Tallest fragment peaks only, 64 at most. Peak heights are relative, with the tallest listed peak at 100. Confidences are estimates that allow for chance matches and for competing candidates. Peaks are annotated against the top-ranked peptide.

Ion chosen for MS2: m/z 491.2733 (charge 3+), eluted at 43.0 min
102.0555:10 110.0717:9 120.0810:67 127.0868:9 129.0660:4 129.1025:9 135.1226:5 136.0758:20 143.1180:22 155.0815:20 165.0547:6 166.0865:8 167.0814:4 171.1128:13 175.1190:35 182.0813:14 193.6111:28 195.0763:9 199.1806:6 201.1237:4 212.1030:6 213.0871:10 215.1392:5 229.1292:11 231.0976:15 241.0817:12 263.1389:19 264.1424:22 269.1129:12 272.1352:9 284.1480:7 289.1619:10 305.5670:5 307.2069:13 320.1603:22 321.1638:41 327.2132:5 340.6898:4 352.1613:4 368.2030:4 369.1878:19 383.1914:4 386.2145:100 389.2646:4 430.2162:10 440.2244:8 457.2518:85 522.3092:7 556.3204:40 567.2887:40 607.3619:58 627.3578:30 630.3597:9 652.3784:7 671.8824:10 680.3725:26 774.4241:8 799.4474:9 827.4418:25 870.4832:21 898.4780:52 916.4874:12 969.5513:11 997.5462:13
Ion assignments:
m/z 175.12: y1 +R
m/z 289.16: y2 +N
m/z 386.21: y3 +P
m/z 193.61: y3++
m/z 457.25: y4 +A
m/z 229.13: y4++
m/z 556.32: y5 +V
m/z 627.36: y6 +A
m/z 774.42: y7 +F
m/z 522.31: y9++ +RL
m/z 607.36: y11++ +GI
m/z 671.88: y12++ +E
m/z 916.49: b8
m/z 272.14: y2-NH3
m/z 368.20: y3-H2O
m/z 369.19: y3-NH3
m/z 440.22: y4-NH3
m/z 870.48: y8-NH3
m/z 241.08: b2-H2O
m/z 567.29: b5-H2O
m/z 284.15: b5-H2O++
m/z 680.37: b6-H2O
m/z 340.69: b6-H2O++
m/z 827.44: b7-H2O
m/z 898.48: b8-H2O
m/z 997.55: b9-H2O
m/z 102.06: a1
m/z 231.10: a2
m/z 143.12: int GI-CO
m/z 171.11: int GI
m/z 212.10: int PN
m/z 327.21: int GIR
m/z 120.08: imm(F)
Top candidate: EEGIRLFAVAPNR (0.99)
Modifications: none
Chemical formula: C65H106N20O19
Theoretical neutral mass: 1470.7943 Da
Intensity explained: 71%
Backbone bonds with an ion: 10 of 12
Protein match: Collagen alpha-2(VI) chain (Col6a2, Q02788)
Residues: 197-209
Protein's organism: Mus musculus
Order not shown by the fragments: G3-I4, R5-L6

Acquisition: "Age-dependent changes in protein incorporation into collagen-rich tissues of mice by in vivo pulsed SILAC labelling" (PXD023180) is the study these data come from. Sample origin: Mus musculus. Sample conditions: treatment: pulsed SILAC heavy lysine diet. The proteins underwent trypsin digestion. Ions fragmented via HCD.